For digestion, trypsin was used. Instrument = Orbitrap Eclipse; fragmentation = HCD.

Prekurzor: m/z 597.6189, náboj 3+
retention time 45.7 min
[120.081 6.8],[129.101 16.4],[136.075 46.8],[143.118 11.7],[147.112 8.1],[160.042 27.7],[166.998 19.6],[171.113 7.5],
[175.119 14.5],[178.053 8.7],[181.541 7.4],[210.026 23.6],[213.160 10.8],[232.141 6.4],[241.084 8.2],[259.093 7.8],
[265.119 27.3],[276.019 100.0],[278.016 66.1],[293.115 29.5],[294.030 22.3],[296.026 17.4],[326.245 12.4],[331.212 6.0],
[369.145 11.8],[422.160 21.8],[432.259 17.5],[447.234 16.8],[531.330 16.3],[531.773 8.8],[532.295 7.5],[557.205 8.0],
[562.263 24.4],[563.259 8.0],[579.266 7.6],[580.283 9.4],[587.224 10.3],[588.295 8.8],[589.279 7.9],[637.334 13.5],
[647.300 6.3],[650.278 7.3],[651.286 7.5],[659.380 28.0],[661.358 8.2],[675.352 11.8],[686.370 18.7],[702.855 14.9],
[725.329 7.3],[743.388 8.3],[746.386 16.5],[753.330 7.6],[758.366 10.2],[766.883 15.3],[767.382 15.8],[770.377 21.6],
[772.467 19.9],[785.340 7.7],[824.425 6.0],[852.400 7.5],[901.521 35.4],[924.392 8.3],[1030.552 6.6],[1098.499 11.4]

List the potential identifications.
EEQMERLEALDANSR (very high, 99%)

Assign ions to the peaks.
| m/z | ion |
|---|---|
| 562.263 | y5+ |
| 447.234 | y4+ |
| 746.386 | y7+ |
| 767.382 | y13++ isotope |
| 766.883 | y13++ |
| 702.855 | y12++ |
| 175.119 | y1+ |
| 637.334 | y11++ |
| 369.145 | b3-H2O+ |
| 675.352 | y6+ |
| 1098.499 | b9-H2O+ |
| 758.366 | y13-NH3++ |
| 241.084 | b2-H2O+ |
| 259.093 | b2+ |

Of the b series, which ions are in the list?
b2.

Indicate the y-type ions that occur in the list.
y1, y4, y5, y6, y7, y11, y12 and y13.

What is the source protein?
Clathrin light chain A (CLTA, P09496), residues 115 to 129.